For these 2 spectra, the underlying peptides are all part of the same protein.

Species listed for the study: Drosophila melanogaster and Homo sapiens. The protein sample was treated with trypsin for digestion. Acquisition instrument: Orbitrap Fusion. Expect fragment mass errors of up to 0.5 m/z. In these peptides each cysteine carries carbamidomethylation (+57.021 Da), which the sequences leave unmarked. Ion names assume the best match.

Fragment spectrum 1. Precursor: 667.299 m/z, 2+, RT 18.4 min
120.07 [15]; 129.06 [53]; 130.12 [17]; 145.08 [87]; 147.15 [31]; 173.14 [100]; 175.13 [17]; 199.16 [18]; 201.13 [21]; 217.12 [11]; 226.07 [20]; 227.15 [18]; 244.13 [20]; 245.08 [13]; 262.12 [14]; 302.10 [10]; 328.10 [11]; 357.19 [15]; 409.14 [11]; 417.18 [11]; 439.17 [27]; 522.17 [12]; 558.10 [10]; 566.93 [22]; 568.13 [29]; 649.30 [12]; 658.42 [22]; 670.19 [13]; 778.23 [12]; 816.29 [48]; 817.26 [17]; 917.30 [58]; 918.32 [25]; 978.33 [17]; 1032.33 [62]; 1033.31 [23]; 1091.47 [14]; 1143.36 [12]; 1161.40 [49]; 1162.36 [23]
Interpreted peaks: 120.07 is immonium F, 145.08 is a2, 173.14 is b2, 175.13 is y1, 302.10 is b3, 409.14 is y6^2, 417.18 is b4, 439.17 is y3, 568.13 is y4, 658.42 is precursor-18^2, 816.29 is y6, 817.26 is y6 isotope, 917.30 is y7, 918.32 is y7 isotope, 1032.33 is y8, 1033.31 is y8 isotope, 1143.36 is y9-18, 1161.40 is y9, 1162.36 is y9 isotope
Peptide call: TAEDTFTEYTR
How sure: near certain, 99%
Other contenders: none

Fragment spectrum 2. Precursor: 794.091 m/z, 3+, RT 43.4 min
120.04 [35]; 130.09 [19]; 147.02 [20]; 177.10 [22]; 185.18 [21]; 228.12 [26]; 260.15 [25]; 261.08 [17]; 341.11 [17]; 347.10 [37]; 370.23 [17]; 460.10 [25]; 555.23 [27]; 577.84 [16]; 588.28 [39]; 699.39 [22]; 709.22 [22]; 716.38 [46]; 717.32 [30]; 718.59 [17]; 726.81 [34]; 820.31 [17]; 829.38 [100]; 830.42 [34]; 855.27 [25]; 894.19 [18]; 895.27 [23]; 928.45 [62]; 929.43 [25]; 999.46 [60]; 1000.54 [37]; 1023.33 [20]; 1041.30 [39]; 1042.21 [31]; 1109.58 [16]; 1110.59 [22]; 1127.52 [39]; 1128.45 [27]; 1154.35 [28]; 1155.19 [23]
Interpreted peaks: 120.04 is immonium F, 147.02 is y1, 260.15 is y2, 347.10 is y3, 460.10 is y4, 555.23 is y10-18^2, 577.84 is b10^2, 588.28 is y5, 716.38 is y6, 726.81 is b13^2, 829.38 is y7, 830.42 is y7 isotope, 894.19 is b8, 928.45 is y8, 929.43 is y8 isotope, 999.46 is y9, 1000.54 is y9 isotope, 1023.33 is b9-18, 1041.30 is b9, 1042.21 is b9 isotope, 1109.58 is y10-18, 1127.52 is y10, 1128.45 is y10 isotope, 1154.35 is b10, 1155.19 is b10 isotope
Peptide call: GFQGEM[Oxidation]DLFLVQAVLQQLSLK
How sure: near certain, 99%
Other contenders: none

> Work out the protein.
Golgi to ER traffic protein 4 homolog (CG9853, Q9VN19, Drosophila melanogaster).

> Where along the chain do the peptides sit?
GFQGEMDLFLVQAVLQQLSLK (190-210), TAEDTFTEYTR (214-224).

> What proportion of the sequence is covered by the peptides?
32 of 339 residues; coverage 9%.